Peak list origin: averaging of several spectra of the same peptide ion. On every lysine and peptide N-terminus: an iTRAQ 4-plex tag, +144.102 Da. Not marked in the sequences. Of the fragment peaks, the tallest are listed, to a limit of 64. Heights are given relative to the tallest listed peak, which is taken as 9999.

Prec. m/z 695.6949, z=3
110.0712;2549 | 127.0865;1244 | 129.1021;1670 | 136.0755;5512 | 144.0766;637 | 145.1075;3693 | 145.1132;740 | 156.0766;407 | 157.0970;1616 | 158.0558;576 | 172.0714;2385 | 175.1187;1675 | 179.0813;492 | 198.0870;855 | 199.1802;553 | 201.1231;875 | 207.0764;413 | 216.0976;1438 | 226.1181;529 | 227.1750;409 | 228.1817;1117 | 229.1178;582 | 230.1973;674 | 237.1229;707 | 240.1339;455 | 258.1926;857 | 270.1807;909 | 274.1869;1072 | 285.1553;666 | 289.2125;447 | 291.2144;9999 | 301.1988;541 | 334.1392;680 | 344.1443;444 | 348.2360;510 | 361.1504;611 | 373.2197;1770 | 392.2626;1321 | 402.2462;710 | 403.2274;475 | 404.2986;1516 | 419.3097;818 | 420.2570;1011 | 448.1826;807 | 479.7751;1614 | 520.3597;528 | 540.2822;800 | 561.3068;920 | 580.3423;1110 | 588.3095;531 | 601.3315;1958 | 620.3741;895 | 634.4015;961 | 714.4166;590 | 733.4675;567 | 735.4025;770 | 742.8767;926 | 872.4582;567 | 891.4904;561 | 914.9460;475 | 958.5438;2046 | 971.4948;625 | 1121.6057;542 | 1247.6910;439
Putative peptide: LDLDLYENRNDSTTK
How sure: secure, 99%
Lower-ranked matches: nothing close
Chemical formula: C83[13C]6H145N23[15N]2O32; Theoretical neutral mass: 2084.0629 Da; Share of listed intensity explained: 41%
Peak annotations: y_1 at 291.2144; imm(Y) at 136.0755; tag ion at 145.1075; b_4 at 601.3315; b_2 at 373.2197; y_2 at 392.2626; y_4 at 580.3423; y_1-NH3 at 274.1869; y_11 2+ at 742.8767; b_1 at 258.1926; y_8 2+ at 540.2822; a_1 at 230.1973; b_5 at 714.4166; DLD internal at 344.1443

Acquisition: Sample: Plasmodium falciparum. MS2 fragmentation method: HCD.